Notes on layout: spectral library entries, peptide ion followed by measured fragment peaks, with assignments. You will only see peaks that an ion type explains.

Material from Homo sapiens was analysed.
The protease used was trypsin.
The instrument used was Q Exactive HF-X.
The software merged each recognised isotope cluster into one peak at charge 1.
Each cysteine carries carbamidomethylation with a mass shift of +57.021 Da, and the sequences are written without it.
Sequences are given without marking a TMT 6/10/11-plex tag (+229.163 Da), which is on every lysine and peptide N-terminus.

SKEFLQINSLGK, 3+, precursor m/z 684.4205
(101.071 8%) <imm. Q>
(102.055 10%) <imm. E>
(120.081 9%) <imm. F>
(230.170 89%) <whole tag>
(376.275 51%) <y1+>
(433.297 41%) <y2+>
(546.381 18%) <y3+>
(633.413 20%) <y4+>
(730.433 7%) <y5-NH3+>
(747.456 32%) <y5+>
(775.507 10%) <a3+>
(803.502 35%) <b3+>
(860.541 12%) <y6+>
(922.575 17%) <a4+>
(950.570 33%) <b4+>
(988.598 5%) <y7+>
(1035.660 27%) <a5+>
(1063.655 49%) <b5+>
(1163.718 35%) <a6+>
(1191.714 100%) <b6+>
(1276.804 5%) <a7+>
(1304.800 13%) <b7+>
(1418.840 22%) <b8+>
(1487.863 5%) <b9-H2O+>
(1505.873 4%) <b9+>
Match probability: 99%

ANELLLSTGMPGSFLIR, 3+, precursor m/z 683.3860
(120.081 23%) <imm. F>
(175.119 30%) <y1+>
(230.170 50%) <whole tag>
(544.293 36%) <b3+>
(657.376 69%) <b4+>
(692.409 15%) <y6+>
(770.462 100%) <b5+>
(789.462 83%) <y7+>
(883.544 11%) <b6+>
(977.524 20%) <y9+>
(1078.572 10%) <y10+>
(1165.603 14%) <y11+>
Match probability: 99%